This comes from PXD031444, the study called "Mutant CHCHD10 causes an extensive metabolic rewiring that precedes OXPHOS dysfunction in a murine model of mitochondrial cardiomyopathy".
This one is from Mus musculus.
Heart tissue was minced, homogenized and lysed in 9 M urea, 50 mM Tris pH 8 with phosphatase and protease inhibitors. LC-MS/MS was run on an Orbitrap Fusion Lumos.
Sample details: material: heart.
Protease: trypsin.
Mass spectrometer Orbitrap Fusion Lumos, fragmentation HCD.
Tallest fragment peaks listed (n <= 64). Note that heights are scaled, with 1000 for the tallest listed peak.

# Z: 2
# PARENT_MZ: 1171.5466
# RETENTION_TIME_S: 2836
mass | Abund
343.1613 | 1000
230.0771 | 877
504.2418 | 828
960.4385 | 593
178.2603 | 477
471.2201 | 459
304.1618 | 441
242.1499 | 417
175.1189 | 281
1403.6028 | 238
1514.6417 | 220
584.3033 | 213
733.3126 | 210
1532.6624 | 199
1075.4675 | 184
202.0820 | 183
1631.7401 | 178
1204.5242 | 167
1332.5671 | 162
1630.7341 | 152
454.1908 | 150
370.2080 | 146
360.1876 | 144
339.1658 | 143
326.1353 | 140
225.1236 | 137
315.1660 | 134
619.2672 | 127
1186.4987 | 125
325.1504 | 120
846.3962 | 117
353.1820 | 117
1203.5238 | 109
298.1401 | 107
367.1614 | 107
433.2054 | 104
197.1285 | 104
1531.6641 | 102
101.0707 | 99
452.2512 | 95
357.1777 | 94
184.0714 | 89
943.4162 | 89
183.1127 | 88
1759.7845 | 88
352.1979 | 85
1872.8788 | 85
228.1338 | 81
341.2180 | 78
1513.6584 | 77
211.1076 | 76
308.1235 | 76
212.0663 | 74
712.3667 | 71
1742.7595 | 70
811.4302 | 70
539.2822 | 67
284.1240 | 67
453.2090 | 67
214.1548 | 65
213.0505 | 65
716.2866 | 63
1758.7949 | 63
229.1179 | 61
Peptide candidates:
  NDLQLQVQAEQDNLNDAEER [0.99]
Modified residues: none | Theoretical neutral mass: 2341.0782 Da | Precursor mass error: +0.2 ppm | Share of listed intensity explained: 79% | Backbone bonds with an ion: 18 of 19 | Protein match: Myosin-6 (Myh6, Q02566) | Organism: Mus musculus | Precursor neutral mass: 2341.079 Da
Annotation: 101.0707 Imm-Q, 175.1189 y1, 202.0820 a2, 212.0663 b2-H2O, 213.0505 b2-NH3, 214.1548 LQ-CO internal, 228.1338 QV internal, 229.1179 DL internal, 230.0771 b2, 242.1499 LQ internal, 304.1618 y2, 315.1660 a3, 325.1504 b3-H2O, 326.1353 b3-NH3, 341.2180 LQV internal, 343.1613 b3, 357.1777 DLQ internal, 370.2080 QLQ internal, 433.2054 y3, 453.2090 b4-H2O, 454.1908 b4-NH3, 471.2201 b4, 504.2418 y4, 584.3033 b5, 619.2672 y5, 712.3667 b6, 716.2866 y6-NH3, 733.3126 y6, 811.4302 b7, 846.3962 y7, 943.4162 y8-NH3, 960.4385 y8, 1075.4675 y9, 1186.4987 y10-NH3, 1203.5238 y10, 1332.5671 y11, 1403.6028 y12, 1513.6584 y13-H2O, 1514.6417 y13-NH3, 1531.6641 y13, 1630.7341 y14, 1631.7401 y14 iso1, 1758.7949 y15, 1759.7845 y15 iso1